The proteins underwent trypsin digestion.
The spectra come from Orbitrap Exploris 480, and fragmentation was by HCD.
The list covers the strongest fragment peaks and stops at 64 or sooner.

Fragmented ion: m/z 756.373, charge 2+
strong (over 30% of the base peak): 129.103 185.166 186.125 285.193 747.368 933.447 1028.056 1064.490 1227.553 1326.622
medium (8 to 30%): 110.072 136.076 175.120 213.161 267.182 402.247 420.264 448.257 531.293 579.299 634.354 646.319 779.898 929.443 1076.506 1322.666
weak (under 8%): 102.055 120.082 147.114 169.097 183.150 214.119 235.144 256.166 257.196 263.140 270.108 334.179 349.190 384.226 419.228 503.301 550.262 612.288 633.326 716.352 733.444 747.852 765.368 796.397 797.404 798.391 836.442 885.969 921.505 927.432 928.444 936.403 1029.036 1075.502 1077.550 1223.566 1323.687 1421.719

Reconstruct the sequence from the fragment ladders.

The precursor ion (m/z 756.373, charge 2+) has a neutral mass of 1510.731 Da.

y ions, from the C-terminus, starting at water plus a proton (19.018):
y1 175.120: +156.102 = R
y(n) 402.247: +227.127 = a gap that may be A + R, or L/I + N, or Q + V (this step gives no order)
y(n) 531.293: +129.046 = E
y(n) 646.319: +115.026 = D
y(n) 747.368: +101.049 = T
y(n) 933.447: +186.079 = W
y(n) 1064.490: +131.043 = M
y(n) 1227.553: +163.063 = Y
y(n) 1326.622: +99.069 = V
Remaining mass between the last y ion and MH+: 185.12 = a gap that may be G + K (this step gives no order)

b ladder, read from the N-terminal end, beginning with a proton (1.007):
b2 186.125: +185.118 = a gap that may be G + K (this step gives no order)
b3 285.193: +99.068 = V
b4 448.257: +163.064 = Y
b5 579.299: +131.042 = M

Together the steps give (185.118 Da)VYMWTDE(227.127 Da)R, with each open stretch written as its mass.

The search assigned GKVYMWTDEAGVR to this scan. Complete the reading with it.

GK accounts for the 185.118 gap (calc. 185.116).
AGV accounts for the 227.127 gap (calc. 227.127).
Whole peptide: calculated 1510.724 Da, measured 1510.731.

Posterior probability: 99%
Peaks accounted for: 102.055: imm. E, 136.076: imm. Y, 169.097: b2-17, 175.120: y1, 186.125: b2, 235.144: internal-VY-28, 257.196: a3, 263.140: internal-VY, 267.182: b3-18, 285.193: b3, 402.247: y4, 420.264: a4, 448.257: b4, 531.293: y5, 579.299: b5, 646.319: y6, 747.368: y7, 933.447: y8, 1064.490: y9, 1227.553: y10, 1326.622: y11